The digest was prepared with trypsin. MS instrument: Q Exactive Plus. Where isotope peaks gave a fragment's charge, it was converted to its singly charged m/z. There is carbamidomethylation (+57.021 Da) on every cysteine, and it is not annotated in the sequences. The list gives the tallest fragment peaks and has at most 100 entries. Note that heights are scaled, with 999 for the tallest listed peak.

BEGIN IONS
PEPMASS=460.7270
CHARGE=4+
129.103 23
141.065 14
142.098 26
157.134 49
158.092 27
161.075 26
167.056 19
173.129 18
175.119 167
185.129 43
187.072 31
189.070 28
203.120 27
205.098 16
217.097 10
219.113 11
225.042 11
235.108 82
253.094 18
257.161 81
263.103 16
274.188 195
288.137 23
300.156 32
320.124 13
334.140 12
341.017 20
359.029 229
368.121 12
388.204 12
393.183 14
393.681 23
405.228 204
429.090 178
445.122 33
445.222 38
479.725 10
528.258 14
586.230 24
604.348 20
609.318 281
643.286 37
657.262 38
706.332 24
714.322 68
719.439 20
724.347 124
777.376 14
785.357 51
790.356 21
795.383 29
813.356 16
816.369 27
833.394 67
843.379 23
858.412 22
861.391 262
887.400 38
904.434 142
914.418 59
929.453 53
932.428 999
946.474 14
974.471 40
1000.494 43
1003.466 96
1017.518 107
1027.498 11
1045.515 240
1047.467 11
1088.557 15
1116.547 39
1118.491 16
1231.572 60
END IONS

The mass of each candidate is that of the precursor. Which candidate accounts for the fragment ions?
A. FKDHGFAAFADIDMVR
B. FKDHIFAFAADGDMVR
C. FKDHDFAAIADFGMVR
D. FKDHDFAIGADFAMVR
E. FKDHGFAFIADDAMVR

FKDHDFAAIADFGMVR, labeled C.

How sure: 99%
Peak identities: 157.134 int AI-CO | 158.092 y1-NH3 | 161.075 int GM-CO | 175.119 y1 | 185.129 int AI | 187.072 int AD | 189.070 int GM | 203.120 y3^2+ | 205.098 int FG | 219.113 int FA | 235.108 int DF-CO | 253.094 int DH | 257.161 y2-NH3 | 263.103 int DF | 274.188 y2 | 288.137 int GMV | 300.156 int IAD | 320.124 int DFG | 334.140 int DFA | 368.121 int DHD | 388.204 y3-NH3 | 405.228 y3 | 445.222 y4-NH3 | 528.258 b4 | 609.318 y5 | 643.286 b5 | 706.332 y6-H2O | 724.347 y6 | 777.376 y7-H2O | 790.356 b6 | 795.383 y7 | 833.394 b15^2+ | 843.379 b7-H2O | 861.391 b7 | 904.434 a8 | 914.418 b8-H2O | 932.428 b8 | 1017.518 a9 | 1027.498 b9-H2O | 1045.515 b9 | 1088.557 a10 | 1116.547 b10 | 1231.572 b11